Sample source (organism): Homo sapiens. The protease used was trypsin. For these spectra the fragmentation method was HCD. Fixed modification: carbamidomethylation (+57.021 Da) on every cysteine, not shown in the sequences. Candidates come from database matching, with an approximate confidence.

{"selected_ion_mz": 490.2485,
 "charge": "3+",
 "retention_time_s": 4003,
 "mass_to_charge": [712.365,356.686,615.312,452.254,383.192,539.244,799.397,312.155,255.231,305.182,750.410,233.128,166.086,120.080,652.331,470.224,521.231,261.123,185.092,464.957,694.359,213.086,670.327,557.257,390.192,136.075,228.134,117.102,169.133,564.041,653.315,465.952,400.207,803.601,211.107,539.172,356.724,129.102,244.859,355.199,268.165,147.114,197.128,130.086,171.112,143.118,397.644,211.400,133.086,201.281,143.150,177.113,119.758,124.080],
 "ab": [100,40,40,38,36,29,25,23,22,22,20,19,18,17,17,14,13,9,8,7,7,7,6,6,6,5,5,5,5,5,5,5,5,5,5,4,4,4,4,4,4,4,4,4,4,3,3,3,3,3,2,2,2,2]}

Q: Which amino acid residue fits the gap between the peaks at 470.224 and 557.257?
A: The difference is 87.033, which corresponds to serine (S), residue mass 87.032.

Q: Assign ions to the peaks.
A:
147.114 y1+ +K
305.182 y3+ +GT
452.254 y4+ +F
615.312 y5+ +Y
712.365 y6+ +P
356.686 y6++
799.397 y7+ +S
213.086 b2+ +DP
312.155 b3+ +V
383.192 b4+ +A
470.224 b5+ +S
557.257 b6+ +S
129.102 y1-H2O+
130.086 y1-NH3+
694.359 y6-H2O+
539.244 b6-H2O+
652.331 b7-H2O+
185.092 a2+
355.199 a4+
143.118 int VA-CO
169.133 int PV-CO
171.112 int VA
197.128 int PV
233.128 int PY-CO
261.123 int PY
268.165 int PVA
120.080 F immonium
136.075 Y immonium

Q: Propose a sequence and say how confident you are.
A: DPVASSLSPYFGTK [99%]

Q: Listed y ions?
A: y1, y3, y4, y5, y6 and y7.

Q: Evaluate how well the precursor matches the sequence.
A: Theoretical m/z 490.2488; mass error -0.6 ppm.

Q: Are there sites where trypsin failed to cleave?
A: No, none.